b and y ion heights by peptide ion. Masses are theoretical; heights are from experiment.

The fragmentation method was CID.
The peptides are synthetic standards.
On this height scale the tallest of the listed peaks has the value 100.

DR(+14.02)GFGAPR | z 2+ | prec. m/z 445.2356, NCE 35
387.72,100 = y7(2+)
618.30,12 = b6
604.32,11 = y6
400.23,3 = y4
547.30,3 = y5
175.12,2 = y1
272.17,2 = y2
715.35,2 = b7
286.15,1 = b2

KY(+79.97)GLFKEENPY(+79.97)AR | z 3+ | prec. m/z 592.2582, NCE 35
586.24,100 = y4
538.25,32 = b8(2+)
700.28,27 = y5
689.31,22 = b5
823.84,16 = y12(2+)
293.62,12 = y4(2+)
543.73,10 = y8(2+)
817.40,10 = b6
473.73,9 = b7(2+)
542.24,8 = b4
702.32,8 = y11(2+)
800.83,6 = b12(2+)
829.32,6 = y6
479.69,5 = y7(2+)
617.27,5 = y9(2+)
489.19,4 = y3
958.37,4 = y7
350.64,3 = y5(2+)
372.13,3 = b2
429.15,3 = b3
246.16,2 = y2
409.20,2 = b6(2+)
415.17,2 = y6(2+)
673.81,2 = y10(2+)
765.31,2 = b11(2+)
1075.49,2 = b8
175.12,1 = y1
245.10,1 = y3(2+)
643.79,1 = b10(2+)
1086.46,1 = y8
1189.53,1 = b9

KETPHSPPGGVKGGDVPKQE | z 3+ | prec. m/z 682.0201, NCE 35
884.97,100 = b18(2+)
772.38,48 = y7
722.86,34 = b15(2+)
501.27,25 = y4
843.43,25 = y17(2+)
600.34,24 = y5
829.41,21 = y8
258.14,13 = b2
608.33,12 = b12(2+)
958.48,12 = y19(2+)
726.38,10 = y15(2+)
1087.55,10 = b11
893.96,9 = y18(2+)
593.30,7 = b5
634.34,7 = y13(2+)
820.92,7 = b17(2+)
276.12,6 = y2
479.25,6 = y9(2+)
794.91,6 = y16(2+)
359.19,5 = b3
636.84,4 = b13(2+)
665.35,4 = b14(2+)
957.50,4 = y9
404.21,3 = y3
544.28,3 = b11(2+)
557.30,3 = y11(2+)
949.00,3 = b19(2+)
1543.79,3 = b16
494.75,2 = b10(2+)
715.36,2 = y6
1364.72,2 = y14
466.24,1 = b9(2+)
585.81,1 = y12(2+)
777.39,1 = b7
931.46,1 = b9
988.48,1 = b10
1444.72,1 = b15

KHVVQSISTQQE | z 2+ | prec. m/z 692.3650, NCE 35
618.84,100 = b11(2+)
792.37,99 = y7
592.36,57 = b5
1108.61,52 = b10
879.50,26 = b8
980.55,22 = b9
464.30,21 = b4
920.43,18 = y8
554.81,16 = b10(2+)
1019.50,14 = y9
276.12,13 = y2
365.23,12 = b3
505.23,7 = y4
404.18,6 = y3
266.16,5 = b2
679.39,5 = b6
705.34,5 = y6
1118.57,3 = y10
628.32,2 = y11(2+)
490.78,1 = b9(2+)
1255.63,1 = y11

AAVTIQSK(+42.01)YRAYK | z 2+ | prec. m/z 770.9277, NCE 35
700.38,100 = y5
1085.57,100 = y8
650.36,93 = y10(2+)
957.52,82 = y7
1231.68,34 = b11
1394.74,33 = b12
1198.66,25 = y9
599.83,24 = y9(2+)
870.48,24 = y6
1160.64,24 = b10
537.31,23 = y4
1299.71,20 = y10
310.18,17 = y2
343.20,17 = b4
735.41,17 = y12(2+)
381.21,13 = y3
543.29,13 = y8(2+)
580.82,13 = b10(2+)
616.34,12 = b11(2+)
456.28,9 = b5
584.34,6 = b6
671.37,6 = b7
841.48,5 = b8
242.15,3 = b3
435.75,3 = y6(2+)
697.88,3 = b12(2+)
1004.54,3 = b9
1398.77,1 = y11

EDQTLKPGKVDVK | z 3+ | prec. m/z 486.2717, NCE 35
606.32,100 = b11(2+)
246.18,62 = y2
474.18,10 = b4
542.84,9 = y10(2+)
435.77,6 = y8(2+)
588.37,6 = y5
147.11,2 = y1
371.73,2 = y7(2+)
460.28,2 = y4
742.45,2 = y7
373.14,1 = b3
587.27,1 = b5
655.85,1 = b12(2+)

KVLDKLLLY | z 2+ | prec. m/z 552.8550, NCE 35
462.32,100 = b8(2+)
877.54,60 = y7
810.54,47 = b7
976.61,41 = y8
697.46,29 = b6
295.17,27 = y2
456.28,24 = b4
923.63,19 = b8
649.43,15 = y5
764.46,15 = y6
584.38,13 = b5
341.25,12 = b3
228.17,11 = b2
405.78,11 = b7(2+)
182.08,9 = y1
521.33,5 = y4
439.27,4 = y7(2+)
349.23,1 = b6(2+)
408.25,1 = y3

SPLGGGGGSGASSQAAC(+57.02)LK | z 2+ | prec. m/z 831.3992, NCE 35
864.42,100 = y8
992.48,91 = y10
1364.62,81 = y16
1193.56,57 = y13
1136.54,52 = y12
1250.58,52 = y14
1307.60,49 = y15
420.23,48 = y3
491.26,48 = y4
787.88,45 = y18(2+)
1079.52,45 = y11
562.30,43 = y5
777.39,43 = y7
739.36,42 = y17(2+)
935.46,39 = y9
798.37,30 = b11
682.81,23 = y16(2+)
1100.50,17 = b14
690.36,16 = y6
1171.53,16 = b15
1242.57,16 = b16
1477.71,16 = y17
670.32,14 = b9
885.41,13 = b12
355.20,12 = b4
298.18,10 = b3
412.22,10 = b5
1402.60,10 = b17
469.24,9 = b6
583.28,9 = b8
1515.69,9 = b18
526.26,7 = b7
654.30,6 = y15(2+)
727.34,6 = b10
260.20,4 = y2
597.28,4 = y13(2+)
972.44,4 = b13
468.23,3 = y9(2+)
496.75,3 = y10(2+)
625.79,3 = y14(2+)
568.77,1 = y12(2+)

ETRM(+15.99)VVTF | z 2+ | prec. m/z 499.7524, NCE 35
267.13,100 = y2
732.37,95 = b6
417.21,67 = b7(2+)
833.42,40 = b7
166.09,37 = y1
633.30,13 = b5
267.62,12 = b4(2+)
366.20,12 = y3
387.20,3 = b3
231.10,2 = b2
317.15,2 = b5(2+)
435.23,2 = y7(2+)
465.27,2 = y4
768.41,2 = y6
534.23,1 = b4

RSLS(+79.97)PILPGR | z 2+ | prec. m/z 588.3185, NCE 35
652.41,100 = y6
329.19,46 = y3
847.44,30 = b7
442.28,21 = y4
510.27,10 = y9(2+)
734.36,10 = b6
555.36,8 = y5
524.22,6 = b4
819.41,6 = y7
357.22,5 = b3
175.12,4 = y1
244.14,3 = b2
232.14,2 = y2
311.14,2 = b5(2+)
424.23,2 = b7(2+)
501.26,2 = b9(2+)
932.50,2 = y8
1001.52,2 = b9
1019.53,2 = y9
466.75,1 = y8(2+)
472.75,1 = b8(2+)

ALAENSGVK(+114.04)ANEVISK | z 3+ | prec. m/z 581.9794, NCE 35
780.40,100 = y14(2+)
744.89,7 = y13(2+)
680.36,6 = y12(2+)
501.78,5 = y8(2+)
742.37,4 = b8
185.13,3 = b2
760.42,3 = y7
380.71,2 = y7(2+)
575.34,2 = y5
689.38,2 = y6
234.14,1 = y2
385.21,1 = b4
623.34,1 = y11(2+)
836.95,1 = y15(2+)

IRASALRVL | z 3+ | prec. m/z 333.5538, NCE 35
500.36,100 = y4
387.27,89 = y3
250.15,83 = b5(2+)
499.30,59 = b5
434.28,57 = b8(2+)
384.75,25 = b7(2+)
306.70,24 = b6(2+)
286.20,23 = y5(2+)
428.26,22 = b4
443.29,21 = y8(2+)
214.63,14 = b4(2+)
571.39,13 = y5
132.10,9 = y1
231.17,7 = y2
270.19,6 = b2
341.23,6 = b3
365.23,4 = y7(2+)

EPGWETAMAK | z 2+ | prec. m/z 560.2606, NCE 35
650.32,100 = y6
521.28,47 = y5
447.21,23 = y8(2+)
420.23,13 = y4
218.15,12 = y2
349.19,11 = y3
893.42,7 = y8
495.74,2 = y9(2+)
418.70,1 = y7(2+)
836.40,1 = y7
973.41,1 = b9